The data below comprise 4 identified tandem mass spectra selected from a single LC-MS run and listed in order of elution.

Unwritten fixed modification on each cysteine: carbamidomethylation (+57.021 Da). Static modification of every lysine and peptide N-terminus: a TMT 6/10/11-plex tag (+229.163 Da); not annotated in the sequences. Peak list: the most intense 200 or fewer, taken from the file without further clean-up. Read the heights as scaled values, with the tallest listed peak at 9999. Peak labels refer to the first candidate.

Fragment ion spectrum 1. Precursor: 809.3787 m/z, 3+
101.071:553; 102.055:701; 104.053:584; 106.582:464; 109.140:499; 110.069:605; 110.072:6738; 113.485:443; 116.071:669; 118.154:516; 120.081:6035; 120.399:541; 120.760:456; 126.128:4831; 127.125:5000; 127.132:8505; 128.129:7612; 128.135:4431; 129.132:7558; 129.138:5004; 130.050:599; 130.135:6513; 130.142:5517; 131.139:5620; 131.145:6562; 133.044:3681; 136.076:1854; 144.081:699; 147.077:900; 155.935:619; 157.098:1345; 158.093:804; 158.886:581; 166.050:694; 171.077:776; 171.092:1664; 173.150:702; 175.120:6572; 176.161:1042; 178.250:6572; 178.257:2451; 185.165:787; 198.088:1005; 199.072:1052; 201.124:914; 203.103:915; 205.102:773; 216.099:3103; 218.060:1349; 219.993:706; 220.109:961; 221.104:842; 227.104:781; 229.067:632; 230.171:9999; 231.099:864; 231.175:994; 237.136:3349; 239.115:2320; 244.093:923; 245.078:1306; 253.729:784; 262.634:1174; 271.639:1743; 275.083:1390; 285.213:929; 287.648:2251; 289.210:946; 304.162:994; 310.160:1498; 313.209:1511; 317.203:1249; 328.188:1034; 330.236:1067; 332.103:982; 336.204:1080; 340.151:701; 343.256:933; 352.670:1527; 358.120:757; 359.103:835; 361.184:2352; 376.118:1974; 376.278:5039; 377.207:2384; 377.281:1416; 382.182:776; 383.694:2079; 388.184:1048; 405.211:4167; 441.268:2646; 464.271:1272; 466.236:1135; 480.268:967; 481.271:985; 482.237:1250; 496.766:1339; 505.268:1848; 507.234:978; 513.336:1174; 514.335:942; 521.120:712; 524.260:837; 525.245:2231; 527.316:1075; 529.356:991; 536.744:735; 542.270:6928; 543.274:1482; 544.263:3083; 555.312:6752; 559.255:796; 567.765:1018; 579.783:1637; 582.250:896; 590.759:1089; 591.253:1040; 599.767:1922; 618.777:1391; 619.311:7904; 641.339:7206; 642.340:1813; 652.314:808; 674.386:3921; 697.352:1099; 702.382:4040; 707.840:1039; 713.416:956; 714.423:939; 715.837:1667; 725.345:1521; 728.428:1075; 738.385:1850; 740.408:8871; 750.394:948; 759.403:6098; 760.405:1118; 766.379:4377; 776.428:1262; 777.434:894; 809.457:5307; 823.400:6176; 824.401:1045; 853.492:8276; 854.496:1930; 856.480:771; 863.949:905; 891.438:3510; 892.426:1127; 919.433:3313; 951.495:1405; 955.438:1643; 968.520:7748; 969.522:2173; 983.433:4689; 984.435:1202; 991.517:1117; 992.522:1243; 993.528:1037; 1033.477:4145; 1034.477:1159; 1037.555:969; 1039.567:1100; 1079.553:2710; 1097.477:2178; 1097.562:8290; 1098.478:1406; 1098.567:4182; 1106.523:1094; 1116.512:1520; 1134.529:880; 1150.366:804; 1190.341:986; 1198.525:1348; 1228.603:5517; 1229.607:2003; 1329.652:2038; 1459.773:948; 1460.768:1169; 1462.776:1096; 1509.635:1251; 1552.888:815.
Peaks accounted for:
175.120 → y1 +R
304.162 → y2 +E
405.211 → y3 +T
542.270 → y4 +H
271.639 → y4^2+
641.339 → y5 +V
740.408 → y6 +V
853.492 → y7 +I
968.520 → y8 +D
1097.562 → y9 +E
1228.603 → y10 +M
1329.652 → y11 +T
377.207 → b1 +M(+15.99)
505.268 → b2 +Q
619.311 → b3 +N
766.379 → b4 +F
823.400 → b5 +G
983.433 → b6 +C
1097.477 → b7 +N
1198.525 → b8 +T
158.093 → y1-NH3
388.184 → y3-NH3
524.260 → y4-H2O
525.245 → y4-NH3
262.634 → y4-H2O^2+
951.495 → y8-NH3
1079.553 → y9-H2O
441.268 → b2-CH4SO
555.312 → b3-CH4SO
702.382 → b4-CH4SO
759.403 → b5-CH4SO
919.433 → b6-CH4SO
1033.477 → b7-CH4SO
1134.529 → b8-CH4SO
1509.635 → b11-CH4SO
738.385 → a4
955.438 → a6
198.088 → int(NT-H2O)
203.103 → int(TE-CO)
216.099 → int(NT)
218.060 → int(GC)
221.104 → int(HT-H2O)
231.099 → int(TE)
237.136 → int(VH)
239.115 → int(HT)
245.078 → int(ED)
275.083 → int(CN)
328.188 → int(DIV)
332.103 → int(GCN)
336.204 → int(VVH)
376.118 → int(MED)
101.071 → imm(Q)
102.055 → imm(E)
104.053 → imm(M)
110.072 → imm(H)
120.081 → imm(F)
133.044 → imm(C(cam))
230.171 → cleaved tag
126.128 → tag reporter
127.125 → tag reporter
127.132 → tag reporter
128.129 → tag reporter
128.135 → tag reporter
129.132 → tag reporter
129.138 → tag reporter
130.135 → tag reporter
130.142 → tag reporter
131.139 → tag reporter
131.145 → tag reporter
231.175 → cleaved tag M+1
543.274 → y4 M+1
642.340 → y5 M+1
760.405 → b5-CH4SO M+1
824.401 → b5 M+1
854.496 → y7 M+1
969.522 → y8 M+1
984.435 → b6 M+1
1034.477 → b7-CH4SO M+1
1098.478 → b7 M+1
1098.567 → y9 M+1
1229.607 → y10 M+1
Likeliest peptide: M(+15.99)QNFGCNTMEDIVVHTER - secure
Error: +4.7 ppm
Backbone bonds with an ion: 17 of 17
Protein: Global transcriptional regulator CodY (codY, B8FRG7)
Protein positions: 55-72
Protein's organism: Desulfitobacterium hafniense
Stretches of unproven order: none

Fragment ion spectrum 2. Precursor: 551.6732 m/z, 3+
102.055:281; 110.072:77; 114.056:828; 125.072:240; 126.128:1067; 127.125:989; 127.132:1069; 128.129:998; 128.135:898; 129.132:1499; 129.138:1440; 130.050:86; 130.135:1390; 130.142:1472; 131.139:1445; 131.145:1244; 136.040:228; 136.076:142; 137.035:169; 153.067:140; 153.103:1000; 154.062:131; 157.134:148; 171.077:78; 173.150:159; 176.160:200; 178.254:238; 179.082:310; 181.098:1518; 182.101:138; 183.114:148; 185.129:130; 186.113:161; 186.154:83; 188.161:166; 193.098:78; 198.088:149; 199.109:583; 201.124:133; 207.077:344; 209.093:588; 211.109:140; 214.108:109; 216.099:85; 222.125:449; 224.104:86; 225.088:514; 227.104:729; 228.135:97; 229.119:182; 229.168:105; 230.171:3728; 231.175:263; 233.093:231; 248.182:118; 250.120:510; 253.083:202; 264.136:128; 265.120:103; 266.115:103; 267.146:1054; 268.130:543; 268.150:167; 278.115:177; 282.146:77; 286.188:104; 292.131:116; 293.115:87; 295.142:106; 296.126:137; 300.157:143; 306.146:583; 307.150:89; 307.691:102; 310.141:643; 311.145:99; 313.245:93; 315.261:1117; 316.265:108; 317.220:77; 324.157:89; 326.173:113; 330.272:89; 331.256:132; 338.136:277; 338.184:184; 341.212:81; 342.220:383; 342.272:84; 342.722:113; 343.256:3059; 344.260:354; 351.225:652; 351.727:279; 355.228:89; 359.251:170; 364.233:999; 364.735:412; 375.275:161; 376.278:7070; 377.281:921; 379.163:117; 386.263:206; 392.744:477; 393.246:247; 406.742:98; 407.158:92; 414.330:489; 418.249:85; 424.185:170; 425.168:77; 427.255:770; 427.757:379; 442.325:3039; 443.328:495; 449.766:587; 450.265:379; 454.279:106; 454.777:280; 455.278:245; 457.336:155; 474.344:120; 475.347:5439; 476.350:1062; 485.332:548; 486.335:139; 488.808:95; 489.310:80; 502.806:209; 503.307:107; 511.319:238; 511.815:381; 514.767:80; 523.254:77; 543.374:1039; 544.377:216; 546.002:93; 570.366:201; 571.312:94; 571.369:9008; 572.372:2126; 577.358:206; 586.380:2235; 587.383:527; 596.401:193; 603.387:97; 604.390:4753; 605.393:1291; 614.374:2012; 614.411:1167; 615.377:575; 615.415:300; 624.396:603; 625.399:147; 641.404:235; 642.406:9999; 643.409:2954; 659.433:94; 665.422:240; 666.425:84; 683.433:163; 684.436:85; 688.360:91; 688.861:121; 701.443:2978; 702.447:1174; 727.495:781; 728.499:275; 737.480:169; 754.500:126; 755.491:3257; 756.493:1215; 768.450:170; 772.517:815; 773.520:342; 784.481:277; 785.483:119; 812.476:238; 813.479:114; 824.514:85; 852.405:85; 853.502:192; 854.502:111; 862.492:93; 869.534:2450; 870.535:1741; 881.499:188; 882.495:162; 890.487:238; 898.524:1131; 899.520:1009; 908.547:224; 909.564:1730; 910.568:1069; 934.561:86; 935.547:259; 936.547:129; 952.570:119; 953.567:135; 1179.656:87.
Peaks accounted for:
376.278 → y1 +K
475.347 → y2 +V
604.390 → y3 +E
701.443 → y4 +P
351.225 → y4^2+
784.481 → y5 +T(-18.01)
392.744 → y5^2+
898.524 → y6 +N
449.766 → y6^2+
343.256 → b1 +L
442.325 → b2 +V
571.369 → b3 +E
642.406 → b4 +A
755.491 → b5 +L
869.534 → b6 +N
952.570 → b7 +T(-18.01)
359.251 → y1-NH3
457.336 → y2-H2O
586.380 → y3-H2O
683.433 → y4-H2O
342.220 → y4-H2O^2+
881.499 → y6-NH3
624.396 → b4-H2O
737.480 → b5-H2O
934.561 → b7-H2O
935.547 → b7-NH3
315.261 → a1
414.330 → a2
543.374 → a3
614.411 → a4
727.495 → a5
546.002 → p-NH3^3+
153.103 → int(T(-18.01)P-CO)
157.134 → int(AL-CO)
181.098 → int(T(-18.01)P)
185.129 → int(AL)
198.088 → int(NT(-18.01))
199.109 → int(PE-CO)
201.124 → int(VE-CO)
209.093 → int(PE-H2O)
211.109 → int(VE-H2O)
227.104 → int(PE)
228.135 → int(LN)
229.119 → int(VE)
282.146 → int(VEA-H2O)
292.131 → int(T(-18.01)PE-H2O)
295.142 → int(NT(-18.01)P)
300.157 → int(VEA)
310.141 → int(T(-18.01)PE)
326.173 → int(PEV)
424.185 → int(NT(-18.01)PE)
102.055 → imm(E)
230.171 → cleaved tag
126.128 → tag reporter
127.125 → tag reporter
127.132 → tag reporter
128.129 → tag reporter
128.135 → tag reporter
129.132 → tag reporter
129.138 → tag reporter
130.135 → tag reporter
130.142 → tag reporter
131.139 → tag reporter
131.145 → tag reporter
182.101 → int(T(-18.01)P) M+1
231.175 → cleaved tag M+1
311.145 → int(T(-18.01)PE) M+1
316.265 → a1 M+1
342.722 → y4-H2O^2+ M+1
344.260 → b1 M+1
351.727 → y4^2+ M+1
377.281 → y1 M+1
393.246 → y5^2+ M+1
443.328 → b2 M+1
450.265 → y6^2+ M+1
476.350 → y2 M+1
544.377 → a3 M+1
572.372 → b3 M+1
587.383 → y3-H2O M+1
605.393 → y3 M+1
615.415 → a4 M+1
625.399 → b4-H2O M+1
643.409 → b4 M+1
684.436 → y4-H2O M+1
702.447 → y4 M+1
728.499 → a5 M+1
756.493 → b5 M+1
785.483 → y5 M+1
870.535 → b6 M+1
882.495 → y6-NH3 M+1
899.520 → y6 M+1
936.547 → b7-NH3 M+1
953.567 → b7 M+1
Likeliest peptide: LVEALNT(-18.01)PEVK - probable
Error: +3.8 ppm
Backbone bonds with an ion: 10 of 10
Protein: Lipoprotein (Dhaf_1485, B8FP12)
Protein positions: 256-266
Protein's organism: Desulfitobacterium hafniense
Stretches of unproven order: none

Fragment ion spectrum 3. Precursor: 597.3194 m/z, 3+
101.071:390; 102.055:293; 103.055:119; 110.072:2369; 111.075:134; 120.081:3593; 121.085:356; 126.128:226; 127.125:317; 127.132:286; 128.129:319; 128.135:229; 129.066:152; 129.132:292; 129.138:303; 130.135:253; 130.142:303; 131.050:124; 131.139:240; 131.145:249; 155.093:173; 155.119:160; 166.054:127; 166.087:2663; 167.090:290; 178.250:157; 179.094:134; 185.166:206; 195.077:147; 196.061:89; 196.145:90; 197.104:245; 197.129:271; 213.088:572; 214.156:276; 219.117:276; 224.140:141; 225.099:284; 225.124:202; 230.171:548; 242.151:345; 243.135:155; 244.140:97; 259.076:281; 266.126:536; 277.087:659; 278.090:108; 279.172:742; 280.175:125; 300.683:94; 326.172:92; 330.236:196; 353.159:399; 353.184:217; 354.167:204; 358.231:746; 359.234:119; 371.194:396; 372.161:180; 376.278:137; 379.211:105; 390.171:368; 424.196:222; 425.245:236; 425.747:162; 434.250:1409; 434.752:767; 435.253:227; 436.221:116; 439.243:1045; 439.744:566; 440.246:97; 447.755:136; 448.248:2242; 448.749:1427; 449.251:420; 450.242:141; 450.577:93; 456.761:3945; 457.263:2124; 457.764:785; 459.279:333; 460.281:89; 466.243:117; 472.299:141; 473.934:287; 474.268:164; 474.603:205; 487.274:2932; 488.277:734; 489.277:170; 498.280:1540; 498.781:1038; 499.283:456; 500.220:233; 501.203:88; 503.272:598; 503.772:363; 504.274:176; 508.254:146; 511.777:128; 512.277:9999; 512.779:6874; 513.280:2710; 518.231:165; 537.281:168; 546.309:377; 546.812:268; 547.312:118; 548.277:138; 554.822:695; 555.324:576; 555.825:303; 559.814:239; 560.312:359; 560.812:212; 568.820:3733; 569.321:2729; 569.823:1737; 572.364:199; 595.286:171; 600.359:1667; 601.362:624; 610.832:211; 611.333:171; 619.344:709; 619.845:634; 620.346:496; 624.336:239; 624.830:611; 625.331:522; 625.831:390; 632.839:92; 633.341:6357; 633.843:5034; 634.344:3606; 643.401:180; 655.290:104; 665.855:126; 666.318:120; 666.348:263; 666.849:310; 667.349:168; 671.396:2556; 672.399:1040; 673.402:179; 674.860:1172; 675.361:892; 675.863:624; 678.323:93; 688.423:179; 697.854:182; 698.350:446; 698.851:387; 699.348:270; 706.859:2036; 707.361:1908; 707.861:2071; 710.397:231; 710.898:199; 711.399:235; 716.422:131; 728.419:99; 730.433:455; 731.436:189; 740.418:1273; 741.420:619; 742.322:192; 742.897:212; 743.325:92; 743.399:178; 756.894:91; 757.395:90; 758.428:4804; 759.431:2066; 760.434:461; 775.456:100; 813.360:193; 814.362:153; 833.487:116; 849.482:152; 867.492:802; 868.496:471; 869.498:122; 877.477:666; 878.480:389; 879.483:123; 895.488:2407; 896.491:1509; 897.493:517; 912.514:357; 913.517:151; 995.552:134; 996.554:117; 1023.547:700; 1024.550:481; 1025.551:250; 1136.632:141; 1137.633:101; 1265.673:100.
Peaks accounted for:
166.087 → y1 +F
279.172 → y2 +L
358.231 → b1 +Q
487.274 → b2 +E
600.359 → b3 +L
671.396 → b4 +A
758.428 → b5 +S
895.488 → b6 +H
448.248 → b6^2+
1023.547 → b7 +Q
512.277 → b7^2+
1136.632 → b8 +L
568.820 → b8^2+
1265.673 → b9 +E
633.341 → b9^2+
706.859 → b10^2+ +M(+15.99)
508.254 → y8-NH3^2+
707.861 → y12-H2O^2+
740.418 → b5-H2O
877.477 → b6-H2O
439.243 → b6-H2O^2+
503.272 → b7-H2O^2+
559.814 → b8-H2O^2+
560.312 → b8-NH3^2+
624.336 → b9-H2O^2+
624.830 → b9-NH3^2+
697.854 → b10-H2O^2+
698.350 → b10-NH3^2+
330.236 → a1
459.279 → a2
572.364 → a3
643.401 → a4
730.433 → a5
867.492 → a6
995.552 → a7
197.104 → int(SH-CO)
214.156 → int(QL-CO)
225.099 → int(SH)
225.124 → int(EL-H2O)
242.151 → int(QL)
243.135 → int(EL)
259.076 → int(EM(+15.99)-H2O)
266.126 → int(HQ)
277.087 → int(EM(+15.99))
353.159 → int(SHQ)
353.184 → int(QLE-H2O)
371.194 → int(QLE)
372.161 → int(LEM(+15.99)-H2O)
379.211 → int(HQL)
390.171 → int(LEM(+15.99))
424.196 → int(ASHQ)
466.243 → int(SHQL)
518.231 → int(QLEM(+15.99))
101.071 → imm(Q)
102.055 → imm(E)
110.072 → imm(H)
120.081 → imm(F)
230.171 → cleaved tag
126.128 → tag reporter
127.125 → tag reporter
127.132 → tag reporter
128.129 → tag reporter
128.135 → tag reporter
129.132 → tag reporter
129.138 → tag reporter
130.135 → tag reporter
130.142 → tag reporter
131.139 → tag reporter
131.145 → tag reporter
111.075 → imm(H) M+1
121.085 → imm(F) M+1
167.090 → y1 M+1
278.090 → int(EM(+15.99)) M+1
280.175 → y2 M+1
359.234 → b1 M+1
439.744 → b6-H2O^2+ M+1
440.246 → b6-H2O^2+ M+2
448.749 → b6^2+ M+1
449.251 → b6^2+ M+2
460.281 → a2 M+1
488.277 → b2 M+1
489.277 → b2 M+2
503.772 → b7-H2O^2+ M+1
504.274 → b7-H2O^2+ M+2
512.779 → b7^2+ M+1
513.280 → b7^2+ M+2
560.812 → b8-NH3^2+ M+1
569.321 → b8^2+ M+1
569.823 → b8^2+ M+2
601.362 → b3 M+1
625.331 → b9-NH3^2+ M+1
625.831 → b9-NH3^2+ M+2
633.843 → b9^2+ M+1
634.344 → b9^2+ M+2
672.399 → b4 M+1
673.402 → b4 M+2
698.851 → b10-NH3^2+ M+1
699.348 → b10-NH3^2+ M+2
707.361 → b10^2+ M+1
731.436 → a5 M+1
741.420 → b5-H2O M+1
759.431 → b5 M+1
760.434 → b5 M+2
868.496 → a6 M+1
869.498 → a6 M+2
878.480 → b6-H2O M+1
879.483 → b6-H2O M+2
896.491 → b6 M+1
897.493 → b6 M+2
996.554 → a7 M+1
1024.550 → b7 M+1
1025.551 → b7 M+2
1137.633 → b8 M+1
Likeliest peptide: QELASHQLEM(+15.99)VLF - secure
Error: +4.5 ppm
Backbone bonds with an ion: 12 of 12
Protein: Hydroxypyruvate isomerase (Dhaf_1174, B8G117)
Protein positions: 51-63
Protein's organism: Desulfitobacterium hafniense
Stretches of unproven order: none

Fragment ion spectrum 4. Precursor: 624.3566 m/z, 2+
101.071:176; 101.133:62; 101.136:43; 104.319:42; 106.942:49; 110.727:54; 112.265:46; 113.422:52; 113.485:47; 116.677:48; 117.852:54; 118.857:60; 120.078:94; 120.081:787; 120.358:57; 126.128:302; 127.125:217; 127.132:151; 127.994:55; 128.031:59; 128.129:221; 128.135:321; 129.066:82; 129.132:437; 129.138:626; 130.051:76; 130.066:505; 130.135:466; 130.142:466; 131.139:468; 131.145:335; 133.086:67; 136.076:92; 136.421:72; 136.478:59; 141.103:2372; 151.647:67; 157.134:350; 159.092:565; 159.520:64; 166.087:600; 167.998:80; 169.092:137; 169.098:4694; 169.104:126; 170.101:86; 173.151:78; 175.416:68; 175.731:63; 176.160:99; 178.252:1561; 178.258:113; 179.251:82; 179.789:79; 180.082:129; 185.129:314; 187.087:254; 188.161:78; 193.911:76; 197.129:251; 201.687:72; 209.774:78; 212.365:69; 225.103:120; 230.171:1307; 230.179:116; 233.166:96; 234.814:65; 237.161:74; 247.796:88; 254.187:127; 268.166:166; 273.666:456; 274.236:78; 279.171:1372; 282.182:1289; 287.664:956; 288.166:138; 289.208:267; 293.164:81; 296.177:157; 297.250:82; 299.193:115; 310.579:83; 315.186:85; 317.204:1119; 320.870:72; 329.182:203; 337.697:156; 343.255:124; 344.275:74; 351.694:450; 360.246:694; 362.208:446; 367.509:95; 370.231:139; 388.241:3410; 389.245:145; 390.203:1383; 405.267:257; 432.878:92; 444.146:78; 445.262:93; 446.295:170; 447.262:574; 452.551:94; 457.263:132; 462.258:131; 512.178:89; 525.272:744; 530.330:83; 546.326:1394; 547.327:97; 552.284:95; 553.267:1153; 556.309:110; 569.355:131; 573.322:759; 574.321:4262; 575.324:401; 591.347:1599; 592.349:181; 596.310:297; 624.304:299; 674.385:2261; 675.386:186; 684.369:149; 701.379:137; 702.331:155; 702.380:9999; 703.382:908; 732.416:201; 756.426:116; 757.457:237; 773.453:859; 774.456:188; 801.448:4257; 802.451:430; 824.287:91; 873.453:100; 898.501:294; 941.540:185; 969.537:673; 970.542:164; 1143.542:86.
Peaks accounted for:
166.087 → y1 +F
279.171 → y2 +L
447.262 → y4 +PA
546.326 → y5 +V
674.385 → y6 +Q
317.204 → b1 +S
388.241 → b2 +A
574.321 → b3 +W
702.380 → b4 +Q
801.448 → b5 +V
898.501 → b6 +P
969.537 → b7 +A
370.231 → b2-H2O
556.309 → b3-H2O
684.369 → b4-H2O
289.208 → a1
360.246 → a2
773.453 → a5
941.540 → a7
141.103 → int(PA-CO)
157.134 → int(AL-CO)
169.098 → int(PA)
185.129 → int(AL)
197.129 → int(VP)
268.166 → int(VPA)
282.182 → int(PAL)
101.071 → imm(Q)
120.081 → imm(F)
159.092 → imm(W)
230.171 → cleaved tag
126.128 → tag reporter
127.125 → tag reporter
127.132 → tag reporter
128.129 → tag reporter
128.135 → tag reporter
129.132 → tag reporter
129.138 → tag reporter
130.135 → tag reporter
130.142 → tag reporter
131.139 → tag reporter
131.145 → tag reporter
170.101 → int(PA) M+1
389.245 → b2 M+1
547.327 → y5 M+1
575.324 → b3 M+1
675.386 → y6 M+1
703.382 → b4 M+1
774.456 → a5 M+1
802.451 → b5 M+1
970.542 → b7 M+1
Likeliest peptide: SAWQVPALF - secure
Error: +5.9 ppm
Backbone bonds with an ion: 8 of 8
Protein: Phosphoribosylformylglycinamidine cyclo-ligase (purM, B8FP03)
Protein positions: 268-276
Protein's organism: Desulfitobacterium hafniense
Stretches of unproven order: none

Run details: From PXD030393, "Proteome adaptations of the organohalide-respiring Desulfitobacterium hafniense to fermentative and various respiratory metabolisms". Species: Desulfitobacterium hafniense DCB-2. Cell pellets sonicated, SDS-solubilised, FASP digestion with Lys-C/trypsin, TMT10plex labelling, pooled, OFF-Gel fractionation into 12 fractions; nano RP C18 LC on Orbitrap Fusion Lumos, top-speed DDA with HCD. Sample conditions: strain: DCB-2; material: cells; extract: OFF-Gel peptide fraction; fraction: 02. The digestion used trypsin. Run on Orbitrap Fusion Lumos, fragmented with HCD.